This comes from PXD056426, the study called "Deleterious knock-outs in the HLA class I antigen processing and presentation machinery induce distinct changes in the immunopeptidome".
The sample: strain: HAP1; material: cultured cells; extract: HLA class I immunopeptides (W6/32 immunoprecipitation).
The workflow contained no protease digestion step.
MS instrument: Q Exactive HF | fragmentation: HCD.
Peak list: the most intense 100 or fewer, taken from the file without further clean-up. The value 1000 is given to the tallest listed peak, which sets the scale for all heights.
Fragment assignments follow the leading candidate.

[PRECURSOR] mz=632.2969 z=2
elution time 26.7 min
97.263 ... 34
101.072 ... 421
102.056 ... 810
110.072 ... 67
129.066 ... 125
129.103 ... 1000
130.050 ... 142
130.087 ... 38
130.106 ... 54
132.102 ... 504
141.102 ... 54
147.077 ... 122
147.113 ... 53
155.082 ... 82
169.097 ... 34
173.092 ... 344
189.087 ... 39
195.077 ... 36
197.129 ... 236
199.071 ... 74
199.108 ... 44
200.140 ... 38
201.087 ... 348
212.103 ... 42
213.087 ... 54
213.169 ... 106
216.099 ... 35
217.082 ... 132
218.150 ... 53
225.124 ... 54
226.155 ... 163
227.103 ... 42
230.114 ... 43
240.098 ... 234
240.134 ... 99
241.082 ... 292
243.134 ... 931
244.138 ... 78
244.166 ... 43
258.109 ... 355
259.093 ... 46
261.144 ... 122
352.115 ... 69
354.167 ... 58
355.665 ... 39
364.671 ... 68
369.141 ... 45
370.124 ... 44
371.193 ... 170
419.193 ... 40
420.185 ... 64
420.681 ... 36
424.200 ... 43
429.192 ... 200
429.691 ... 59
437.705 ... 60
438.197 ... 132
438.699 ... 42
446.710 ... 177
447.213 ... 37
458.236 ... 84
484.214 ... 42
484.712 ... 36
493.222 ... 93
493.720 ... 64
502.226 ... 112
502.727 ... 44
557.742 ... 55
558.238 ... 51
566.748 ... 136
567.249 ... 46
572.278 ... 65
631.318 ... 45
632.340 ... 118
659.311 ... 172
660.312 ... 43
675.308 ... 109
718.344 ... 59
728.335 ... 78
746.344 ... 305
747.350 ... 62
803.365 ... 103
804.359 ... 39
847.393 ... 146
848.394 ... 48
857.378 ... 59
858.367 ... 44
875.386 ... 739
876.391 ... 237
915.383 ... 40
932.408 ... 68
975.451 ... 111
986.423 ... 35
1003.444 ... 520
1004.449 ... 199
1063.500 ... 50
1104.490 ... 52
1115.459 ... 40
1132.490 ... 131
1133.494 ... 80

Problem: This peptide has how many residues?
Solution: Its length is 11 residues.

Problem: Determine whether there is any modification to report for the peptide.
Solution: Negative.

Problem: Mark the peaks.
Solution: 101.07 is imm(Q), 102.06 is imm(E), 132.10 is y1, 173.09 is a2, 189.09 is int. SE-CO, 199.07 is int. SE-H2O, 201.09 is b2, 217.08 is int. SE, 230.11 is int. EQ-CO, 240.10 is int. EQ-H2O, 243.13 is y2-H2O, 244.14 is y2-H2O M+1, 258.11 is int. EQ, 261.14 is y2, 364.67 is b7-H2O^2+, 371.19 is y3-H2O, 429.19 is b8-H2O^2+, 429.69 is b8-H2O^2+ M+1, 438.20 is b8^2+, 438.70 is b8^2+ M+1, 458.24 is b4, 493.22 is b9-H2O^2+, 493.72 is b9-H2O^2+ M+1, 502.23 is b9^2+, 502.73 is b9^2+ M+1, 557.74 is b10-H2O^2+, 558.24 is b10-H2O^2+ M+1, 566.75 is b10^2+, 567.25 is b10^2+ M+1, 572.28 is b5, 631.32 is a6, 659.31 is b6, 660.31 is b6 M+1, 718.34 is a7, 728.34 is b7-H2O, 746.34 is b7, 747.35 is b7 M+1, 847.39 is a8, 848.39 is a8 M+1, 857.38 is b8-H2O, 858.37 is b8-NH3, 875.39 is b8, 876.39 is b8 M+1, 975.45 is a9, 986.42 is b9-NH3, 1003.44 is b9, 1004.45 is b9 M+1, 1063.50 is y9, 1104.49 is a10, 1115.46 is b10-NH3, 1132.49 is b10, 1133.49 is b10 M+1

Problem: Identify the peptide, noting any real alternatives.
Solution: AETRNSSEQEL
Estimated confidence: secure

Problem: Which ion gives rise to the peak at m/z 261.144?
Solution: Ion: y2. m/z: 261.144. Corresponds to the last 2 residues (EL), charge 1+.

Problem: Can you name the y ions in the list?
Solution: y1, y2 and y9.

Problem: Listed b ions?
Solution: b2, b4, b5, b6, b7, b8, b9 and b10.

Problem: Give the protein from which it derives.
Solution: Endophilin-B1 (SH3GLB1, Q9Y371), residues 185 to 195.